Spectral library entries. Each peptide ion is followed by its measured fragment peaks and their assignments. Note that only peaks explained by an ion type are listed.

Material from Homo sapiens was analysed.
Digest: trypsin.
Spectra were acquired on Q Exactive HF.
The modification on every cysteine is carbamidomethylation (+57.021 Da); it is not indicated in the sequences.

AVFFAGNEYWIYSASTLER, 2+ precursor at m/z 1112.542
m=143.118;h=33 "a2"
m=159.091;h=43 "imm W"
m=171.113;h=43 "b2"
m=175.120;h=72 "y1"
m=318.182;h=62 "b3"
m=366.183;h=23 "int(FFA)"
m=605.330;h=22 "y5"
m=676.363;h=18 "y6"
m=763.396;h=56 "y7"
m=926.461;h=100 "y8"
m=1225.613;h=71 "y10"
Posterior probability: 99%

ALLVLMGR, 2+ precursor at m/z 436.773
m=157.133;h=100 "a2"
m=158.093;h=10 "y1-NH3"
m=175.118;h=32 "y1"
m=185.129;h=72 "b2"
m=185.164;h=33 "int(LV-CO)"
m=199.180;h=9 "int(LL-CO)"
m=213.161;h=27 "int(LV)"
m=215.115;h=8 "y2-NH3"
m=227.174;h=23 "int(LL)"
m=232.142;h=8 "y2"
m=298.213;h=23 "b3"
m=346.159;h=11 "y3-NH3"
m=363.179;h=24 "y3"
m=459.237;h=7 "y4-NH3"
m=476.270;h=78 "y4"
m=575.338;h=75 "y5"
m=688.415;h=64 "y6"
Posterior probability: 99%

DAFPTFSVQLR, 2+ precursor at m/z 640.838
m=175.118;h=45 "y1"
m=187.072;h=10 "b2"
m=288.203;h=100 "y2"
m=602.370;h=13 "y5"
m=749.425;h=22 "y6"
m=850.487;h=25 "y7"
m=947.524;h=50 "y8"
Posterior probability: 99%